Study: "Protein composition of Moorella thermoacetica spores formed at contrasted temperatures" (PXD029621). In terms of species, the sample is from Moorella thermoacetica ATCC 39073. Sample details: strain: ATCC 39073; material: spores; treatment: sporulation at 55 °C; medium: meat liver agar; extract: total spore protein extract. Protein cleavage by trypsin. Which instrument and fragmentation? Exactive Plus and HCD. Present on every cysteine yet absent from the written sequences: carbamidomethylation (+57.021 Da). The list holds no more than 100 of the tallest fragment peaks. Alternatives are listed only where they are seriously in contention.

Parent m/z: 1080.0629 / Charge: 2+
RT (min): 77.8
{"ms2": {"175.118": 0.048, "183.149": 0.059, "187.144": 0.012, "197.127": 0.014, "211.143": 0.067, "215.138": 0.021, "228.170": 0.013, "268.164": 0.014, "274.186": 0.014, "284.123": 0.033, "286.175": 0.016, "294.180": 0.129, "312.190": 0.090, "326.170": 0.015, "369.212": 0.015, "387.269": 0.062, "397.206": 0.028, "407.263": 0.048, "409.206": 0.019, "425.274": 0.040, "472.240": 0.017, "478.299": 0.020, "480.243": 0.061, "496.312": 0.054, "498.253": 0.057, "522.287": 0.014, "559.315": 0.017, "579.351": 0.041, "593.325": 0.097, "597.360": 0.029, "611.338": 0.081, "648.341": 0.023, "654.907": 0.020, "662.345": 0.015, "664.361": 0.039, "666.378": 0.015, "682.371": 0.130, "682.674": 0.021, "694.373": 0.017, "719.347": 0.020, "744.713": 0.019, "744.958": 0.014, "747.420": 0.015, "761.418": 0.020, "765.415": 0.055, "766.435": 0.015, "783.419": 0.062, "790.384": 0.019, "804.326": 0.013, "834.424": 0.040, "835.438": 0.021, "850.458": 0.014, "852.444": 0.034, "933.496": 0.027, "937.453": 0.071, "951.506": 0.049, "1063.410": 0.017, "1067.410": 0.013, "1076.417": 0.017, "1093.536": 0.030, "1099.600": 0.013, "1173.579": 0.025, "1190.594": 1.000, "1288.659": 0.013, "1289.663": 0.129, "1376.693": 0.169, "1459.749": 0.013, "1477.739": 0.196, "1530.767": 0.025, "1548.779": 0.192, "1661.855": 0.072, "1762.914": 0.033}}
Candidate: ADPLTLATSVPGVFACGDIVR
Chance of being right: 99%
PTMs: only the fixed ones
Elemental formula: C95H155N25O30S
Calculated monoisotopic mass: 2158.1092 Da
Matched intensity: 86%
Bond coverage: 16 of 20
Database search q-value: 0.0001
Residues whose order the peaks leave open: A1-P3, G12-V13, G17-D18
Assigned peaks: y11 = 1190.59 | y14 = 1477.74 | y15 = 1548.78 | y13 = 1376.69 | b7 = 682.37 | y12 = 1289.66 | int PLT-18 = 294.18 | b6-18 = 593.33 | int PLT = 312.19 | b6 = 611.34 | y16 = 1661.86 | y8 = 937.45 | int PL = 211.14 | y3 = 387.27 | b8 = 783.42 | b5-18 = 480.24 | int PL-28 = 183.15 | b5 = 498.25 | b8-18 = 765.42 | int PLTLA = 496.31 | b10-18 = 951.51 | y1 = 175.12 | int PLTL = 425.27 | b7-18 = 664.36 | b9-18 = 852.44 | y17 = 1762.91 | b3 = 284.12 | y10 = 1093.54 | int PLTLAT = 597.36 | b4 = 397.21 | y15-18 = 1530.77 | y11-17 = 1173.58 | int LT = 215.14 | y6 = 719.35 | y7 = 790.38 | y5 = 559.32 | int TLA = 286.18 | a4 = 369.21 | int DPL = 326.17 | int VP = 197.13 | int TLA-18 = 268.16 | y2 = 274.19 | int LT-28 = 187.14